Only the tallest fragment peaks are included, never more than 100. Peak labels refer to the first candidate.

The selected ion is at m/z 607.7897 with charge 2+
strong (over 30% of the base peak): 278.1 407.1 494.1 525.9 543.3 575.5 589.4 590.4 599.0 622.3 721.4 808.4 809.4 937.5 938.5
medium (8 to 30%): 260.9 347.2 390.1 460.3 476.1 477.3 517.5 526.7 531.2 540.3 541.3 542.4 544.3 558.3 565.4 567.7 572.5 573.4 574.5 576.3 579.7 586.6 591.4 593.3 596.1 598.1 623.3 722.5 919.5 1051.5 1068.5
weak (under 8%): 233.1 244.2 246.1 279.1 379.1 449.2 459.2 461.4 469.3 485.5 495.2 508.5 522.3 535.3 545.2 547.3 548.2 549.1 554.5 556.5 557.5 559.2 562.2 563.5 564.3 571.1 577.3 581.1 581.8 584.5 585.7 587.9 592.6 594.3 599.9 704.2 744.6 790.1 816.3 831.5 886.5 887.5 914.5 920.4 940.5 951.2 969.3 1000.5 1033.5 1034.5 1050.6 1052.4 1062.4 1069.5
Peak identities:
| m/z | ion |
|---|---|
| 246.1 | y(2) |
| 347.2 | y(3) |
| 622.3 | y(5) |
| 721.4 | y(6) |
| 808.4 | y(7) |
| 937.5 | y(8) |
| 1051.5 | y(9) |
| 278.1 | b(2) |
| 407.1 | b(3) |
| 593.3 | b(5) |
| 969.3 | b(8) |
| 1068.5 | b(9) |
| 460.3 | y(8)-H2O^2 |
| 1033.5 | y(9)-H2O |
| 390.1 | b(3)-NH3 |
| 476.1 | b(4)-H2O |
| 704.2 | b(6)-NH3 |
| 379.1 | a(3) |
| 494.1 | b(4) or y(4) |
| 599.0 | precursor-H2O^2 |
| 594.3 | b(5)+i |
| 623.3 | y(5)+i |
| 722.5 | y(6)+i |
| 809.4 | y(7)+i |
| 938.5 | y(8)+i |
| 1052.4 | y(9)+i |
| 1069.5 | b(9)+i |
Leading candidate: YNESVQM[Oxidation]TVK
Est. probability: 99%
Chemical formula: C51H83N13O19S
Theoretical neutral mass: 1213.5649 Da
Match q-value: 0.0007
Neutral mass: 1213.565 Da
Order not shown by the fragments: Q6-M7

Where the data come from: Protease for the digest: trypsin. How were the spectra acquired? On LTQ Orbitrap Velos, using CID. Expect fragment mass errors of up to 0.5 m/z.